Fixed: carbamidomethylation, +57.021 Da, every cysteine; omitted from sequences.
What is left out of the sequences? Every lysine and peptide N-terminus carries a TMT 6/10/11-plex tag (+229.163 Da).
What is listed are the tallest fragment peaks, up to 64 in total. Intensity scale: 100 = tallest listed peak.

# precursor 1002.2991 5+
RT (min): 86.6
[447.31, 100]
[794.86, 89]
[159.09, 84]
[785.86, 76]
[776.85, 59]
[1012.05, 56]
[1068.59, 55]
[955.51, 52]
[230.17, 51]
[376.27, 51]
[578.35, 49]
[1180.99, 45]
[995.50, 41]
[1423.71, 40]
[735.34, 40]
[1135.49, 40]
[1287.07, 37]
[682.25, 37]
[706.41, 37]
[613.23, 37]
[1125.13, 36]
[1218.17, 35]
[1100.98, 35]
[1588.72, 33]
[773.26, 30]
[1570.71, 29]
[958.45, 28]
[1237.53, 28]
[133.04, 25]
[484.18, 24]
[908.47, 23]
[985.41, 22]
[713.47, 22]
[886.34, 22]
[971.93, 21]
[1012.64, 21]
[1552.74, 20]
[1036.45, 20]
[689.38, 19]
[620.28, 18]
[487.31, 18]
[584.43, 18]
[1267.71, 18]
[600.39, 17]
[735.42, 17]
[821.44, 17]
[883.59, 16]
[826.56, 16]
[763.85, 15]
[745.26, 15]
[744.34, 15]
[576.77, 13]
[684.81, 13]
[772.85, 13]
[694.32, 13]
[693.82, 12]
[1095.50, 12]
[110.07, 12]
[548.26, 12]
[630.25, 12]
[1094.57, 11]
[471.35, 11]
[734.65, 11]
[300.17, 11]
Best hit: DYWTYHGSFTTPPCEECIVWLLLKEPMTVSSDQMAK
ID confidence: 0.99
Calculated mass: 5006.4612 Da; Protein match: Carbonic anhydrase 3 (Ca3, P16015); Protein positions: 189-224; Organism: Mus musculus; Measured neutral mass: 5006.459 Da
Assigned peaks:
mz,ion
110.07,imm. H
133.04,imm. C(cam)
159.09,imm. W
230.17,intact tag
300.17,int(WL)
376.27,y1
447.31,y2
471.35,int(LK)
484.18,int(PPCE)
487.31,int(KE)
548.26,b6++
576.77,b7++
578.35,y3
584.43,int(LLK)
600.39,int(LKE)
613.23,int(PPCEE)
620.28,b8++
684.81,b9-H2O++
689.38,y4-NH3
693.82,b9++
694.32,b9++ iso1
706.41,y4
713.47,int(LLKE)
735.34,b10-H2O++
744.34,b10++
773.26,int(PPCEEC)
785.86,b11-H2O++
794.86,b11++
821.44,y5
908.47,y6
955.51,y13++
958.45,b5
971.93,b14++
995.50,y7
1012.05,y14++
1036.45,b15++
1068.59,y15++
1094.57,y8
1100.98,b16++
1125.13,y16++
1180.99,b17++
1218.17,y17++
1237.53,b18++
1267.71,y18++
1287.07,b19++
1423.71,y11
1552.74,y12
1570.71,b11-H2O
1588.72,b11

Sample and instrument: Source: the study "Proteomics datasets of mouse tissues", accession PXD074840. Sample organism: Mus musculus. Sample details: strain: C57BL/6N; sex: male and female mixed in TMT set. The enzyme used for digestion was trypsin. Instrument and fragmentation method: Orbitrap Exploris 240, HCD.